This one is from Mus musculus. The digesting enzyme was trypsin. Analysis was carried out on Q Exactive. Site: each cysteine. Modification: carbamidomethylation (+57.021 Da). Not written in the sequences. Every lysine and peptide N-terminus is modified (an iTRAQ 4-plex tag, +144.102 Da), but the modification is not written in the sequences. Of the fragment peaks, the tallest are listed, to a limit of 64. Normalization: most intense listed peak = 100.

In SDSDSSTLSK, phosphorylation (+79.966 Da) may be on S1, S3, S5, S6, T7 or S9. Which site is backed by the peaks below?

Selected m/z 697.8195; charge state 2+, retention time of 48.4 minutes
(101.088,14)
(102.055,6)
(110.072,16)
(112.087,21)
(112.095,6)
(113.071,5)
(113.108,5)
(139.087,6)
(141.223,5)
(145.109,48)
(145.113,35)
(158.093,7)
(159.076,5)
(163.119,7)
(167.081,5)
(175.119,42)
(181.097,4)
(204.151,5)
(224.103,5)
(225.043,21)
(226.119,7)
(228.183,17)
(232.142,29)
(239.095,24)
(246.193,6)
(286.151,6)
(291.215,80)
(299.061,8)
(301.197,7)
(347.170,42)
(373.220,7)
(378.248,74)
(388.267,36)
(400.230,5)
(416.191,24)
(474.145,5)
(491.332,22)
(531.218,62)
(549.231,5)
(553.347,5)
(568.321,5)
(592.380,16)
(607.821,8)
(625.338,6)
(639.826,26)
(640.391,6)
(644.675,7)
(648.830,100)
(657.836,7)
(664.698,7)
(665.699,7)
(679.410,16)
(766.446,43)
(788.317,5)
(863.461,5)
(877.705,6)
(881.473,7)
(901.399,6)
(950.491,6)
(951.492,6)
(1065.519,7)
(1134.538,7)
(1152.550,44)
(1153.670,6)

The fragment evidence, b1+ at 232.142 and b2+ at 347.170, agrees with S3 but not with S1. With the modification on S3 there is a fit to y6+ at 766.446 and y7+ at 881.473; with it on S5 there is not. Modification at S3 explains y5+ at 679.410, y6+ at 766.446 and y7+ at 881.473; modification at S6 does not. The residue carrying it is S3: SDS(ph)DSSTLSK.

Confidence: confident, 99%
Assigned peaks:
- p-H3PO4++, 648.83
- y1+, 291.22
- y2+, 378.25
- b4-H3PO4+, 531.22
- intact tag, 145.11
- y6+, 766.45
- b2+, 347.17
- b1+, 232.14
- b3-H3PO4+, 416.19
- y3+, 491.33
- y5+, 679.41
- y4+, 592.38
- y7+, 881.47
- y9-H3PO4+, 1065.52
- y8-H3PO4+ 13C, 951.49
- y8-H3PO4+, 950.49
- y7-H2O+, 863.46